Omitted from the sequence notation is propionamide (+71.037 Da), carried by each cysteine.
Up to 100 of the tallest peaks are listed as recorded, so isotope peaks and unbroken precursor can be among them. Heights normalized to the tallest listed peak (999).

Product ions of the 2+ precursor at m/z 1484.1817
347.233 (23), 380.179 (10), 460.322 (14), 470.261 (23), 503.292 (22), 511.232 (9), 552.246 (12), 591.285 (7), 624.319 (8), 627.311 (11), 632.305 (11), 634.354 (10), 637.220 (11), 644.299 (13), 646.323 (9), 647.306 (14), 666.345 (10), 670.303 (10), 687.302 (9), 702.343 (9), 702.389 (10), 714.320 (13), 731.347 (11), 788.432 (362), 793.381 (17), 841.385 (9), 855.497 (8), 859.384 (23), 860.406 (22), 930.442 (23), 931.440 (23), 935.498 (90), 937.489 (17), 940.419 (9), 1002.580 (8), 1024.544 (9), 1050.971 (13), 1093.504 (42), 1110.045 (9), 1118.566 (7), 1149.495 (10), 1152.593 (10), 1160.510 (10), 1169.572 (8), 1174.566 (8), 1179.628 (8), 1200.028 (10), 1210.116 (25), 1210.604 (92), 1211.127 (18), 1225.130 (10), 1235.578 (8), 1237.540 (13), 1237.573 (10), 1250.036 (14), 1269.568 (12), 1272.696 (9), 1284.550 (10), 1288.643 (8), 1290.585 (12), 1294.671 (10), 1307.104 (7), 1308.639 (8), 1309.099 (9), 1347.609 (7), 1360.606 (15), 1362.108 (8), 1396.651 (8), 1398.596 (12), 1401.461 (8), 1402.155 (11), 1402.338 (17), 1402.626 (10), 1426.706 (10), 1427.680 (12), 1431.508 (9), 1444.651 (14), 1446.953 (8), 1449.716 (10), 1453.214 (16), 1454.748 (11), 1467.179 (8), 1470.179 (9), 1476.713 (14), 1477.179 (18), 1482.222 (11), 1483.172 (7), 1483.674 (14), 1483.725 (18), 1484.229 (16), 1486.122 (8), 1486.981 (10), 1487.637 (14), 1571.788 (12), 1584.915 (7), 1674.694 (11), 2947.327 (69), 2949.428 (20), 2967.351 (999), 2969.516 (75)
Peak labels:
347.233,y3
460.322,y4
634.354,y5
788.432,y7
935.498,y8
1179.628,y10
1294.671,y11
470.261,b4
644.299,b5
731.347,b6
859.384,b8
930.442,b9
1093.504,b10
714.320,b6-NH3
841.385,b8-H2O
2967.351,parent
931.440,b9 M+1
Call: VEQLCSGAAYCQFMDMLFPGCISLK 0.90
PTMs: only the fixed ones
Calculated mass: 2966.3509 Da
Backbone bonds with an ion: 13 of 24
From protein: Microtubule-associated protein RP/EB family member 2 (MAPRE2, Q15555)
Protein's organism: Homo sapiens
Measured neutral mass: 2966.349 Da
Residues whose order the peaks leave open: V1-L4, G7-A8, C11-M14, M16-L17, P19-G20, S23-K25

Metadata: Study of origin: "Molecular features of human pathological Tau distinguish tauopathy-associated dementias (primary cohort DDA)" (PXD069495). In terms of species, the sample is from Homo sapiens. Sample conditions: material: cerebral cortex; clinical group: chronic traumatic encephalopathy; extract: sarkosyl-insoluble fraction. Digestion of the proteins employed trypsin. The spectra were recorded on timsTOF Pro.